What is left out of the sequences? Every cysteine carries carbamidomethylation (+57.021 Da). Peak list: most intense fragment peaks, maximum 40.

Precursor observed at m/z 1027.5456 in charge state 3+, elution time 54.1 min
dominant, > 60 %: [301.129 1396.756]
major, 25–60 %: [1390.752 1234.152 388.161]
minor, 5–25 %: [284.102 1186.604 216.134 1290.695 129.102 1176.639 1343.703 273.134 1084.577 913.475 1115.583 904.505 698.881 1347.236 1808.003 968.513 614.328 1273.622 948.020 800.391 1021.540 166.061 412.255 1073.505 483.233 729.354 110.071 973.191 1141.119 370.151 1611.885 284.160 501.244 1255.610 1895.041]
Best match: YHSLLDALCISPVSKPLAFSYLQSSRK [0.99]
Modifications: only the fixed ones
Molecular formula: C140H222N36O40S
Monoisotopic mass: 3079.6165 Da
Matched intensity: 88%
Bond coverage: 14 of 26
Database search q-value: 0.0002
From protein: Isoform 6 of PDZ and LIM domain protein 5 (PDLIM5, Q96HC4-6)
Location: 299-325
Protein's organism: Homo sapiens
Stretches of unproven order: I10-S11, P12-V13, S14-K15, P16-A18, S20-K27
Explained peaks:
  968.51 y8
  1115.58 y9
  1396.76 y12
  698.88 y12^2+
  1611.89 y14
  1808.00 y16
  904.51 y16^2+
  1084.58 y19^2+
  1141.12 y20^2+
  1176.64 y21^2+
  1234.15 y22^2+
  1290.70 y23^2+
  1347.24 y24^2+
  1390.75 y25^2+
  973.19 y26^3+
  301.13 b2
  388.16 b3
  501.24 b4
  614.33 b5
  729.35 b6
  800.39 b7
  913.48 b8
  1073.51 b9
  1273.62 b11
  129.10 y1-H2O
  370.15 b3-H2O
  483.23 b4-H2O
  1255.61 b11-H2O
  273.13 a2
  1021.54 precursor-H2O^3+
  216.13 SK internal
  284.16 SPV internal
  412.26 PVSK internal
  110.07 immonium H

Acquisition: Organism: Homo sapiens. Recorded for this sample: material: right atrium biopsy; clinical group: mitral valve regurgitation; fraction: 8. Enzyme: trypsin. Mass spectrometer: Q Exactive. Fragmentation method: HCD.